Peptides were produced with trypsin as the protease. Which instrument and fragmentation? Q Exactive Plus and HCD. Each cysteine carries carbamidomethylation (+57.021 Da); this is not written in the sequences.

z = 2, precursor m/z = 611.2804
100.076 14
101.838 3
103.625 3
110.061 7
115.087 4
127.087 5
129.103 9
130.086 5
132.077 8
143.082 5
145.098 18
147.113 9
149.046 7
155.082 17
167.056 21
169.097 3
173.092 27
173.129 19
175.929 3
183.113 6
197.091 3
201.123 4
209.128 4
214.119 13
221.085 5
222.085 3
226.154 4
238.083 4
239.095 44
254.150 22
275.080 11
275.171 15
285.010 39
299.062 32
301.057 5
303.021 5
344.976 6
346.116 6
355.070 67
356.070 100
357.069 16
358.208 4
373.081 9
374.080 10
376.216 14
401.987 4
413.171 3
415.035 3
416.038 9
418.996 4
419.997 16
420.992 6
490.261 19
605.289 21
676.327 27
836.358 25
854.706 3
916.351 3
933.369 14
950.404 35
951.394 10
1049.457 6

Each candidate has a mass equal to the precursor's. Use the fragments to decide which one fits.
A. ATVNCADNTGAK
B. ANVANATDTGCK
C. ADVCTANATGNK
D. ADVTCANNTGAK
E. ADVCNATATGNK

A
Totals of matched b and y ions: 10 for A, 1 for B, 2 for C, 4 for D and 2 for E.

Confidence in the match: 0.99
Marked peaks:
950.40: y9+
676.33: y7+
173.09: b2+
836.36: y8+
254.15: b3-H2O+
605.29: y6+
490.26: y5+
145.10: a2+
155.08: b2-H2O+
275.17: y3+
376.22: y4+
933.37: y9-NH3+
129.10: y1-H2O+
147.11: y1+
1049.46: y10+
346.12: int NCA
130.09: y1-NH3+
201.12: y2-NH3+
358.21: y4-H2O+